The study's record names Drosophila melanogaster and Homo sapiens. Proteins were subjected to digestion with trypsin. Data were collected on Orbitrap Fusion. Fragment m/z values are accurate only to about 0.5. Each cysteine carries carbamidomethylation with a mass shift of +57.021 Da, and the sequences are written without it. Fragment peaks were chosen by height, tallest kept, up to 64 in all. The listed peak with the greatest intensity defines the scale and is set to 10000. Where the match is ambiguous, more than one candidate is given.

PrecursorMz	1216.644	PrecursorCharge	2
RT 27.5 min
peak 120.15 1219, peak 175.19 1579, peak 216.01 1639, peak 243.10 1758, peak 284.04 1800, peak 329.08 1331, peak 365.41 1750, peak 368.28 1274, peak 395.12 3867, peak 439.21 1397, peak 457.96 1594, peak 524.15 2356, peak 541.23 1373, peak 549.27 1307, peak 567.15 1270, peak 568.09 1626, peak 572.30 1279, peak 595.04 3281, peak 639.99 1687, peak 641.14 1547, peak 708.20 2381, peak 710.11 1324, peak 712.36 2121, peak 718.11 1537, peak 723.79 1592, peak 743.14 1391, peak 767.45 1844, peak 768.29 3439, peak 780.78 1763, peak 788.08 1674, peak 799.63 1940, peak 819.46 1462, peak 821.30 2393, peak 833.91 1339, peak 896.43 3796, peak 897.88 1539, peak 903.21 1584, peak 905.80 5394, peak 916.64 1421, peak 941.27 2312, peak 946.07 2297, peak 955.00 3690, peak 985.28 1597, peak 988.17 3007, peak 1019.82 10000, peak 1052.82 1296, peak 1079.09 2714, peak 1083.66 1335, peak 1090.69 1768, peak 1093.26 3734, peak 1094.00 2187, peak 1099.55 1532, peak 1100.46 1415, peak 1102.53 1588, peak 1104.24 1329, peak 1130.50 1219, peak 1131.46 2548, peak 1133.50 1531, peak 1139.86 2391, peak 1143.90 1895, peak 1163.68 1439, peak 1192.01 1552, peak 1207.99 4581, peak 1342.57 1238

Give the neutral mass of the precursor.
It is 2431.273 Da, since (m/z − 1.00728) × 2 gives that value.

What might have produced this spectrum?
SQLEHILLRPDSYIGSVEFTK
Estimated confidence: 0.99

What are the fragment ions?
395.12 y3, 524.15 y4, 710.11 y6, 767.45 y7, 1130.50 y10, 1342.57 y12, 988.17 y17^2+, 216.01 b2, 329.08 b3, 457.96 b4, 595.04 b5, 708.20 b6, 821.30 b7, 1090.69 b9, 905.80 b16^2+, 955.00 b17^2+, 1019.82 b18^2+, 1093.26 b19^2+, 567.15 a5, 1207.99 precursor-H2O^2+, 120.15 imm F

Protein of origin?
DNA topoisomerase 2 (Top2, P15348, Drosophila melanogaster), residues 18 to 38.

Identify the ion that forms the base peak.
You are looking at b18^2+ at m/z 1019.82, which corresponds to the first 18 residues (SQLEHILLRPDSYIGSVE), charge 2+.

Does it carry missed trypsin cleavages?
No missed cleavages.

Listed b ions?
b2, b3, b4, b5, b6, b7, b9, b16, b17, b18 and b19.